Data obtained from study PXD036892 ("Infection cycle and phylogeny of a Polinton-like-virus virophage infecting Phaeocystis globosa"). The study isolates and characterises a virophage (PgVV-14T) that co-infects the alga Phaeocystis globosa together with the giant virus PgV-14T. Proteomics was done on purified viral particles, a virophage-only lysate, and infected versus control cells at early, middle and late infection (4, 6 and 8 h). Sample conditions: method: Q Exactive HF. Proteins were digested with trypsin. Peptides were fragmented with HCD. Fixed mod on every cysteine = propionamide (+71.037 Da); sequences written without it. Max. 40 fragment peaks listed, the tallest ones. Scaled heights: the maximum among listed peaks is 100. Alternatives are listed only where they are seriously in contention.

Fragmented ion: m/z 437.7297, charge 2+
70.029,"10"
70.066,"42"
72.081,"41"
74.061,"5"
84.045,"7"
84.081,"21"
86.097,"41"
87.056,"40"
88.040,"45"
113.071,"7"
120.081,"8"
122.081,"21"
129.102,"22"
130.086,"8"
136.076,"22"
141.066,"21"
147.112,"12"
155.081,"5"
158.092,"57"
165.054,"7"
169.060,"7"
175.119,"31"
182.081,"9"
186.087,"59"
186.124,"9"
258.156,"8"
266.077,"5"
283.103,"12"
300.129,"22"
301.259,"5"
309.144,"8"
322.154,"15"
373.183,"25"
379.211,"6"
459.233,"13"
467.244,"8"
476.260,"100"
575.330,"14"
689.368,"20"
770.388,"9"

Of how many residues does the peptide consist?
8 residues long.

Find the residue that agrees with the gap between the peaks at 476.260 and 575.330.
It works out to 99.070, which fits valine (V) (residue mass 99.068).

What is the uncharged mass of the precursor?
Multiplying (m/z − 1.00728) by 2 gives a neutral mass of 873.445 Da.

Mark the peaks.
{"70.066": "immonium P", "72.081": "immonium V", "87.056": "a1+", "120.081": "immonium F", "155.081": "internal PG", "158.092": "a2+", "169.060": "b2-NH3+", "175.119": "y1+", "186.087": "b2+", "283.103": "b3-NH3+", "300.129": "b3+", "379.211": "y3+", "459.233": "y4-NH3+", "476.260": "y4+", "575.330": "y5+", "689.368": "y6+"}

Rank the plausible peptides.
NANVPGFR - confident

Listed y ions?
y1, y3, y4, y5 and y6.

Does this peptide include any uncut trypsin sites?
Missed cleavages: none.